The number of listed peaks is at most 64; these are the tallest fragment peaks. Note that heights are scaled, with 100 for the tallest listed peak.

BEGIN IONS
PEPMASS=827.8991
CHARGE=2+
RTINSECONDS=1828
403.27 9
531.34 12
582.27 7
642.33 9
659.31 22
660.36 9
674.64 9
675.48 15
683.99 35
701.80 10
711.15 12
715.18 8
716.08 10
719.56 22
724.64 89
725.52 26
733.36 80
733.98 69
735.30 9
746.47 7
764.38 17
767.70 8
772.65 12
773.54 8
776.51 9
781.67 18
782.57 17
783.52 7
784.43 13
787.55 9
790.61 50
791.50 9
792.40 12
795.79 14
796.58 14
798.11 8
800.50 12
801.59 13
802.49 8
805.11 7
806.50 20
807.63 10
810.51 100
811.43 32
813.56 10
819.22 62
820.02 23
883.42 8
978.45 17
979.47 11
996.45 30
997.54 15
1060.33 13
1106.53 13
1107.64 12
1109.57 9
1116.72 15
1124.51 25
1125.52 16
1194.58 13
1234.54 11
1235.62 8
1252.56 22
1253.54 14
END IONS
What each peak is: y4 at 403.27 | y5 at 531.34 | y6 at 659.31 | y11 at 1194.58 | b8 at 883.42 | b9 at 996.45 | b10 at 1124.51 | b11 at 1252.56 | b12^2+ at 683.99 | b13^2+ at 733.36 | b14^2+ at 790.61 | y6-NH3 at 642.33 | b9-H2O at 978.45 | b10-H2O at 1106.53 | b11-H2O at 1234.54 | precursor-H2O^2+ at 819.22 | y6 isotope at 660.36 | b9-H2O isotope at 979.47 | b9 isotope at 997.54 | b10 isotope at 1125.52 | b11-H2O isotope at 1235.62 | b11 isotope at 1253.54
What it could be:
1. EM[+15.9949]AIGDHILQQNVNG, 99%
Mods: oxidation on M2; Elemental formula: C68H111N21O25S; Monoisotopic mass: 1653.7781 Da; Error: +3.4 ppm; Share of listed intensity explained: 40%; Bond coverage: 8 of 14; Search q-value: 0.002; Measured neutral mass: 1653.784 Da; Residues the ladder does not order: E1-I4, G5-I8

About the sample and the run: Recorded with CID fragmentation (instrument: Orbitrap Fusion ETD). Fragment masses are of low resolution, good to about 0.5 m/z. The sample consists of synthetic peptides.